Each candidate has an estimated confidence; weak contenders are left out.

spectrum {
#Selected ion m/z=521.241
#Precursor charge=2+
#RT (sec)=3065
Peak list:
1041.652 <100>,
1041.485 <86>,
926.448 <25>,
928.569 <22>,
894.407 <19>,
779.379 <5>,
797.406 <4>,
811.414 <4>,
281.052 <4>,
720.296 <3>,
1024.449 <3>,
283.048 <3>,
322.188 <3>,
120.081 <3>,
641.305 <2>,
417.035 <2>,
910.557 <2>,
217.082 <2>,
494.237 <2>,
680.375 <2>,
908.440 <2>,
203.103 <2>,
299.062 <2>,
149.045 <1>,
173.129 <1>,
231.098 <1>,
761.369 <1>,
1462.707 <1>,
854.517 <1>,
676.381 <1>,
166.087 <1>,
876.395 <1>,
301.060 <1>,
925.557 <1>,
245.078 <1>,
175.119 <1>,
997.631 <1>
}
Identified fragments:
y(1)	166.087
y(2)	322.188
y(4)	494.237
y(5)	641.305
y(6)	797.406
y(7)	926.448
b(2)	245.078
b(6)	720.296
b(7)	876.395
y(7)-H2O	908.440
a(2)	217.082
imm F	120.081
Peptide: DERFGDRF (firm, 99%)
Molecular formula: C45H64N14O15; Calculated mass: 1040.4676 Da; Share of listed intensity explained: 15%; Backbone bonds with an ion: 6 of 7; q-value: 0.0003; Observed mass: 1040.467 Da; Order not fixed by the main ion series: G5-D6

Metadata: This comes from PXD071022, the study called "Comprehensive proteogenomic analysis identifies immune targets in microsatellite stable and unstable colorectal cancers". The sample originates from Homo sapiens. Sample details: material: primary tumor tissue (large intestine); clinical group: colorectal adenocarcinoma; extract: HLA class I peptides (W6/32 immunoprecipitation). Take into account that no protease digestion was applied to these peptides. Data were collected on Orbitrap Ascend.